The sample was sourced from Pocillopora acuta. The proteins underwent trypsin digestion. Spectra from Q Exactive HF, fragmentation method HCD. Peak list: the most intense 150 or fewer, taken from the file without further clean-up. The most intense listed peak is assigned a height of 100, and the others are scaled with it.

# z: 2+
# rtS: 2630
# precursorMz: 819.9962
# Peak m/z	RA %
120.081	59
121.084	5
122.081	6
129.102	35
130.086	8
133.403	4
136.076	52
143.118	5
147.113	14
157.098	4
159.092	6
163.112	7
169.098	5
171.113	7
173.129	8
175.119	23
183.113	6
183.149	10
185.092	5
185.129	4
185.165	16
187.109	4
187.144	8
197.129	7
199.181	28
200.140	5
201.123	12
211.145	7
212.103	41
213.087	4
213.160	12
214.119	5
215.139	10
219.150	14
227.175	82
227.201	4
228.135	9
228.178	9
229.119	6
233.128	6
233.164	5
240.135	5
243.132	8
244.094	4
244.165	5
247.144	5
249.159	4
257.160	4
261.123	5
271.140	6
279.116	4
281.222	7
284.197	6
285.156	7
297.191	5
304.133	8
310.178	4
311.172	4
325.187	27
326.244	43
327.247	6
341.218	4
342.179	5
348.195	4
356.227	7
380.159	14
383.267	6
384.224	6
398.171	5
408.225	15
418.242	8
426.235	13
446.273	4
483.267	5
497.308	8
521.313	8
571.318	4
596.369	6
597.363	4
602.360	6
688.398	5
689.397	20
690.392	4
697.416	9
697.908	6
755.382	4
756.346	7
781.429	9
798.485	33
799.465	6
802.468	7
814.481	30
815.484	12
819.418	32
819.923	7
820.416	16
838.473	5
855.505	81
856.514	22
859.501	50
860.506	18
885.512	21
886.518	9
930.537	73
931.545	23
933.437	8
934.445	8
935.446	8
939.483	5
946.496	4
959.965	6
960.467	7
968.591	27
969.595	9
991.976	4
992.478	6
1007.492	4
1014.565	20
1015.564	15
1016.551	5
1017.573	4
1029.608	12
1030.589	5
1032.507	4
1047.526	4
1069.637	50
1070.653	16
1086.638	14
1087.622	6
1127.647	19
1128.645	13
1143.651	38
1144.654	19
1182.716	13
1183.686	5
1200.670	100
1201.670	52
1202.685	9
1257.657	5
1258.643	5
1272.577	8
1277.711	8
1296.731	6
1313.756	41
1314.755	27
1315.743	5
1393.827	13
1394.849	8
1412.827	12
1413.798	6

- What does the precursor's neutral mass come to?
  (m/z − 1.00728) × 2 = 1637.978 Da.

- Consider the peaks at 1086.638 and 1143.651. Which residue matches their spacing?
  The spacing of 57.013 matches glycine (G), whose residue mass is 57.021.

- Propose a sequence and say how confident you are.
    ILVIGGGVAGLSAIATAR, almost certain, 99%

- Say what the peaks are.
  * 175.119 = y1
* 199.181 = a2
* 214.119 = internal GGV
* 227.175 = b2
* 228.135 = internal IGG
* 228.178 = b2 M+1
* 271.140 = internal GGGV
* 285.156 = internal IGGG
* 326.244 = b3
* 327.247 = b3 M+1
* 341.218 = internal VAGL
* 383.267 = internal LVIG
* 418.242 = y4
* 602.360 = y6
* 689.397 = y7
* 697.908 = y16-H2O 2+
* 859.501 = y9
* 860.506 = y9 M+1
* 930.537 = y10
* 931.545 = y10 M+1
* 1029.608 = y11
* 1086.638 = y12
* 1143.651 = y13
* 1144.654 = y13 M+1
* 1200.670 = y14
* 1201.670 = y14 M+1
* 1296.731 = y15-NH3
* 1313.756 = y15
* 1314.755 = y15 M+1
* 1412.827 = y16

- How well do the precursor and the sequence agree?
  Error -3.0 ppm vs. calculated m/z 819.9987.

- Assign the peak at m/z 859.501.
  The ion at m/z 859.501 is y9, corresponding to the last 9 residues (GLSAIATAR), charge 1+.